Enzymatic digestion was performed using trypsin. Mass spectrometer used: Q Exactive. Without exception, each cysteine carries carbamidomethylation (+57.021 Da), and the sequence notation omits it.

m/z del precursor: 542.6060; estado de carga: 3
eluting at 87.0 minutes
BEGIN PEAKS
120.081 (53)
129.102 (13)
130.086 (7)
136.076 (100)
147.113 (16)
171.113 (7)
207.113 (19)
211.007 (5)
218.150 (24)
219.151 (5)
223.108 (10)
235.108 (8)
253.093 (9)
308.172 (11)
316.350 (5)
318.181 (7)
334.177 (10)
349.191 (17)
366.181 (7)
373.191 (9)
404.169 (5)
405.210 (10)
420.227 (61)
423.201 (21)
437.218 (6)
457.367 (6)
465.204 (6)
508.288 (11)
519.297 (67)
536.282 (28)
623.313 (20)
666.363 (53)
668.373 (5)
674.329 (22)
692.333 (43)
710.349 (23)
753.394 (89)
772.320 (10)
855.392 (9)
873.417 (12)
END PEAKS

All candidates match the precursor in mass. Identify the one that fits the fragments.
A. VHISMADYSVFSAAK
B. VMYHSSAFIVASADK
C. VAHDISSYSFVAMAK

Chosen: C (VAHDISSYSFVAMAK). Matched ions (b and y): 2 for A, 1 for B and 14 for C.

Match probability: 99%
Annotated peaks: 120.081 = immonium F, 129.102 = y1-18, 130.086 = y1-17, 136.076 = immonium Y, 147.113 = y1, 171.113 = b2, 207.113 = int(SF-28), 218.150 = y2, 235.108 = int(SF), 253.093 = int(HD), 308.172 = b3, 318.181 = int(FVA), 334.177 = int(SFV), 349.191 = y3, 366.181 = int(HDI), 373.191 = int(VAMA), 420.227 = y4, 423.201 = b4, 437.218 = int(AHDI), 508.288 = a5, 519.297 = y5, 536.282 = b5, 623.313 = b6, 666.363 = y6, 692.333 = b7-18, 710.349 = b7, 753.394 = y7, 855.392 = b8-18, 873.417 = b8